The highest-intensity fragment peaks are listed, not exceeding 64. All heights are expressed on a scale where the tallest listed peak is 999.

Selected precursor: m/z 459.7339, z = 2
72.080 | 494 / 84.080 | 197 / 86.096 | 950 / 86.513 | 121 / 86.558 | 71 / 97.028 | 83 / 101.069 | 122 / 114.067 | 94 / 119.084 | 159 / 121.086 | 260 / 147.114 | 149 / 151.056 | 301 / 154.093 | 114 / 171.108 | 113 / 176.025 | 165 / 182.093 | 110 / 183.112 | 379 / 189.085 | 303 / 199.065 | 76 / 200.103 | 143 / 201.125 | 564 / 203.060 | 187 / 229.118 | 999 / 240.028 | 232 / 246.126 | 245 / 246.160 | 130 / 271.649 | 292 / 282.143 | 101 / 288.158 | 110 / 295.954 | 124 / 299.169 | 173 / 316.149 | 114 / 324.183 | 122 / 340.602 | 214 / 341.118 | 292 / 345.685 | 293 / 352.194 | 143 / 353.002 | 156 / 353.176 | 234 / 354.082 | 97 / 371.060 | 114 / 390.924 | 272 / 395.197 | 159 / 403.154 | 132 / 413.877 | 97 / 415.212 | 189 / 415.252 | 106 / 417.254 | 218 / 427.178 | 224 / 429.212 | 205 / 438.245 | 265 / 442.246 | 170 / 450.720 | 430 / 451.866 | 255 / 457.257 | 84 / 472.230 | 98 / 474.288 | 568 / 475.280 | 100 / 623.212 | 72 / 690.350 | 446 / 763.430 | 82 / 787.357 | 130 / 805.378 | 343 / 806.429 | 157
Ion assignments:
| m/z | ion |
|---|---|
| 246.16 | y2 +AR |
| 417.25 | y3 +K[Carbamyl] |
| 474.29 | y4 +G |
| 690.35 | y6 +SE |
| 345.69 | y6++ |
| 805.38 | y7 +D |
| 229.12 | b2 +ID |
| 316.15 | b3 +S |
| 457.26 | y4-NH3 |
| 787.36 | y7-H2O |
| 427.18 | b4-H2O |
| 201.13 | a2 |
| 288.16 | a3 |
| 429.21 | int EGK[Carbamyl]A |
| 86.10 | imm L/I |
Best match: IDSEGK[Carbamyl]AR
Confidence: 90%
Precursor mass error: -3.7 ppm; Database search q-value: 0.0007; Neutral mass: 917.453 Da; Order not shown by the fragments: A7-R8

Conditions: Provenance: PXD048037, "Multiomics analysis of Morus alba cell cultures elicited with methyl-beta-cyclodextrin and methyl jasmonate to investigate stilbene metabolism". Source species: Morus alba. Recorded for this sample: material: suspension culture cells; extract: total protein, phenol extraction, tryptic digest. Protein digestion was performed with trypsin. The instrument in this experiment was 6550 iFunnel Q-TOF LC/MS; ions were fragmented by CID.